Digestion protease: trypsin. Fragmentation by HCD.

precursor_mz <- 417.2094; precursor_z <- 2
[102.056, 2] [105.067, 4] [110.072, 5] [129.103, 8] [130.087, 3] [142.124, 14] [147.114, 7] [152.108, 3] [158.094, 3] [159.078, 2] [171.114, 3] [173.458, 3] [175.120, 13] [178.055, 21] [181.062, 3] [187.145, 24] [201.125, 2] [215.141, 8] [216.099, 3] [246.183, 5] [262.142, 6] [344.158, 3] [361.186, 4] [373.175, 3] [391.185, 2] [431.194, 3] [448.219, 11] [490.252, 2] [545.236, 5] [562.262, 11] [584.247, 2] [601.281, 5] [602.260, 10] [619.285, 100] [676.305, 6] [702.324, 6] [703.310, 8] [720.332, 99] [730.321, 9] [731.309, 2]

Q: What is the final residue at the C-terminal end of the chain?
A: Residue: arginine (R).

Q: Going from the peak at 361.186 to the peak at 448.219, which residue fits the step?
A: The peaks are 87.033 apart, matching serine (S) with residue mass 87.032.

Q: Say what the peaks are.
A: 175.120 is y1 +R | 361.186 is y3 +GE | 448.219 is y4 +S | 562.262 is y5 +N | 619.285 is y6 +G | 720.332 is y7 +T | 215.141 is b2 +IT | 158.094 is y1-NH3 | 344.158 is y3-NH3 | 431.194 is y4-NH3 | 216.099 is y4-NH3^2 | 545.236 is y5-NH3 | 602.260 is y6-NH3 | 702.324 is y7-H2O | 703.310 is y7-NH3 | 187.145 is a2 | 159.078 is int TG | 102.056 is imm(E)

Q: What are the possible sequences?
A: ITGNSGER (0.99)

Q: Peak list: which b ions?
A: b2.

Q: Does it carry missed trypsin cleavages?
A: Missed sites: 0.